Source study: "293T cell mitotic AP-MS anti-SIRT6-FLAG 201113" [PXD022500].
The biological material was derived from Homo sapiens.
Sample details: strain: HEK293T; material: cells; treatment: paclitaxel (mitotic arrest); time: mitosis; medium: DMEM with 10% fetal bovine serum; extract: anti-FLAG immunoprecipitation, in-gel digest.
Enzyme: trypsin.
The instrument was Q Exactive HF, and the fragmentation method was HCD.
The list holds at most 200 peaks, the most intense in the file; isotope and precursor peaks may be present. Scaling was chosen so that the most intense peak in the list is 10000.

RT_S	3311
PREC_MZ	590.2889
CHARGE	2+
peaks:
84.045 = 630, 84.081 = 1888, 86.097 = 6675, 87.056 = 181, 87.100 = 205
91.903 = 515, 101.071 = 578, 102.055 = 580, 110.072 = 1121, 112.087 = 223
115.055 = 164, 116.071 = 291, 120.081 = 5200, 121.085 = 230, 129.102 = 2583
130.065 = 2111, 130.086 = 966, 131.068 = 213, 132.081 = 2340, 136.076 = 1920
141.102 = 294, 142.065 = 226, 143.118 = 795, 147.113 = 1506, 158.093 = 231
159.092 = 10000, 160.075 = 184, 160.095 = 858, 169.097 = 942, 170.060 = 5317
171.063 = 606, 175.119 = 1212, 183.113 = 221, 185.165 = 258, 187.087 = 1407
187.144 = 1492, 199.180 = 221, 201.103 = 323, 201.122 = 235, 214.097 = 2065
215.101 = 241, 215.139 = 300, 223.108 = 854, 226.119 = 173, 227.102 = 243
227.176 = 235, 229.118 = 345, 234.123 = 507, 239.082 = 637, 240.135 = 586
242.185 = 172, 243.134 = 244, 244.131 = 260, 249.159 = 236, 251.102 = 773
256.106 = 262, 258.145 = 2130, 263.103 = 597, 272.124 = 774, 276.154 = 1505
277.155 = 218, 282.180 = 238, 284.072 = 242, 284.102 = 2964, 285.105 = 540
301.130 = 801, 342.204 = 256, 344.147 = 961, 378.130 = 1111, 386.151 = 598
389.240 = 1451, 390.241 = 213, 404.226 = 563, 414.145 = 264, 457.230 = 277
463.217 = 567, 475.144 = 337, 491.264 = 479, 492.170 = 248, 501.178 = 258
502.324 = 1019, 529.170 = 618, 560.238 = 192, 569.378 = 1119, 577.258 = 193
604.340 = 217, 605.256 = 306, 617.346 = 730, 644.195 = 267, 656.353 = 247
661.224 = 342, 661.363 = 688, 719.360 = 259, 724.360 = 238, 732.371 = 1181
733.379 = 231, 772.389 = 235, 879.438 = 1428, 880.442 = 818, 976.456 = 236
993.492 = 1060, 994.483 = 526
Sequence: WNFDDLLEK 0.99
Theoretical neutral mass: 1178.5608 Da
Mass error: +2.1 ppm
Explained intensity: 58%
Bonds covered: 8 of 8
Observed mass: 1178.563 Da
Order not shown by the fragments: none
Fragment ions: 147.11 y1, 276.15 y2, 389.24 y3, 502.32 y4, 617.35 y5, 732.37 y6, 879.44 y7, 993.49 y8, 301.13 b2, 129.10 y1-H2O, 130.09 y1-NH3, 258.15 y2-H2O, 976.46 y8-NH3, 284.10 b2-NH3, 661.22 b5-NH3, 199.18 int LL-CO, 201.12 int DL-CO, 215.14 int LE-CO, 227.18 int LL, 229.12 int DL, 243.13 int LE, 263.10 int FD, 342.20 int DLL, 344.15 int DDL, 378.13 int FDD, 457.23 int DDLL, 492.17 int NFDD, 84.05 immonium E-H2O, 84.08 immonium K-NH3, 86.10 immonium L/I, 87.06 immonium N, 102.06 immonium E, 120.08 immonium F, 159.09 immonium W, 87.10 immonium L/I 13C, 121.09 immonium F 13C, 160.10 immonium W 13C, 277.16 y2 13C, 285.11 b2-NH3 13C, 390.24 y3 13C, 733.38 y6 13C, 880.44 y7 13C